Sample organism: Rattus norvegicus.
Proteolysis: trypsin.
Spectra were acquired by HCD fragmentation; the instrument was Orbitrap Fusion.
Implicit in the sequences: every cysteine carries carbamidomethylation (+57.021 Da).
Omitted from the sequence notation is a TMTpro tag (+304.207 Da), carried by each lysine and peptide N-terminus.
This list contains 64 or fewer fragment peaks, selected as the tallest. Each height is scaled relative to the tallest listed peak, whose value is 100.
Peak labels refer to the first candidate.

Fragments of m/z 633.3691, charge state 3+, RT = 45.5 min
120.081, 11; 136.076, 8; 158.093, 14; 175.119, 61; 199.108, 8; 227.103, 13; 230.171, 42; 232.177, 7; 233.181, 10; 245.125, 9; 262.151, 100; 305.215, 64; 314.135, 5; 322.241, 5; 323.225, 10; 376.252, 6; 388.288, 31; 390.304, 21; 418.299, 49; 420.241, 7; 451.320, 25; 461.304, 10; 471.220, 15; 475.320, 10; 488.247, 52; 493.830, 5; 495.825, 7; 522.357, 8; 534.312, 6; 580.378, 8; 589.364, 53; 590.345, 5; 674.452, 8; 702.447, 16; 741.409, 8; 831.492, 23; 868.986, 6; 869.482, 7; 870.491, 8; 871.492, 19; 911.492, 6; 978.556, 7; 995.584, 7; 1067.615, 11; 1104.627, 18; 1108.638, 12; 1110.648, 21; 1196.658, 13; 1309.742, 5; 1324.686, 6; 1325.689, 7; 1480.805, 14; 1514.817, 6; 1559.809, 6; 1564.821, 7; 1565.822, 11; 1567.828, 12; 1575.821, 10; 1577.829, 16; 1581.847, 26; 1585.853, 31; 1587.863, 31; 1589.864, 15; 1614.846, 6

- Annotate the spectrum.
  y1 +R (175.119) | y2 +S (262.151) | y4 +PE (488.247) | y6 +FK (1067.615) | y6²⁺ (534.312) | y7 +E (1196.658) | y8 +I (1309.742) | y10 +GN (1480.805) | b1 +L (418.299) | b2 +G (475.320) | b3 +N (589.364) | b4 +I (702.447) | b5 +E (831.492) | b6 +F (978.556) | y1-NH3 (158.093) | y2-NH3 (245.125) | y4-NH3 (471.220) | a1 (390.304) | a4 (674.452) | PE-CO internal (199.108) | PE internal (227.103) | PES internal (314.135) | FK internal (580.378) | immonium F (120.081) | tag ion (305.215)

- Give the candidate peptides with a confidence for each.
  LGNIEFKPESR [very high, 99%]

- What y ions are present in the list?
  y1, y2, y4, y6, y7, y8 and y10.

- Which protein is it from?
  Unconventional myosin-Ib (Myo1b, Q05096), residues 281 to 291.